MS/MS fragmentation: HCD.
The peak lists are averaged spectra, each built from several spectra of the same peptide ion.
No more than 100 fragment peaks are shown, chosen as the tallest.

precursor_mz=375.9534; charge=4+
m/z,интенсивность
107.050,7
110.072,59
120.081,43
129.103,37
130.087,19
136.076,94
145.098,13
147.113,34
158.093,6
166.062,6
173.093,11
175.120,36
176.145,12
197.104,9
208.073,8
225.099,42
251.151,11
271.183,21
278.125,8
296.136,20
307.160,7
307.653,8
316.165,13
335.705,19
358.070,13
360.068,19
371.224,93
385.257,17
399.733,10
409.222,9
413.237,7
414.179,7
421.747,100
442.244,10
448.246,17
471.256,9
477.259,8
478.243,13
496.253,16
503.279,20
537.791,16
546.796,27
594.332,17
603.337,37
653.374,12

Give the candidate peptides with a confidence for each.
* ASHLSYTAERPLR: 99%

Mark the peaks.
y(1) at 175.120, y(3) at 385.257, y(4)^2 at 271.183, y(5)^2 at 335.705, y(6)^2 at 371.224, y(7)^2 at 421.747, y(8)^2 at 503.279, y(9)^2 at 546.796, y(10)^2 at 603.337, y(11)^3 at 448.246, y(12)^3 at 477.259, b(3) at 296.136, b(4) at 409.222, b(5) at 496.253, y(1)-NH3 at 158.093, y(5)-NH3 at 653.374, y(7)-NH3^2 at 413.237, y(9)-H2O^2 at 537.791, y(10)-H2O^2 at 594.332, b(3)-H2O at 278.125, b(5)-H2O at 478.243, internal-TA-CO at 145.098, internal-TA at 173.093, internal-SH-CO at 197.104, internal-SH at 225.099, internal-HL at 251.151, imm H at 110.072, imm Y at 136.076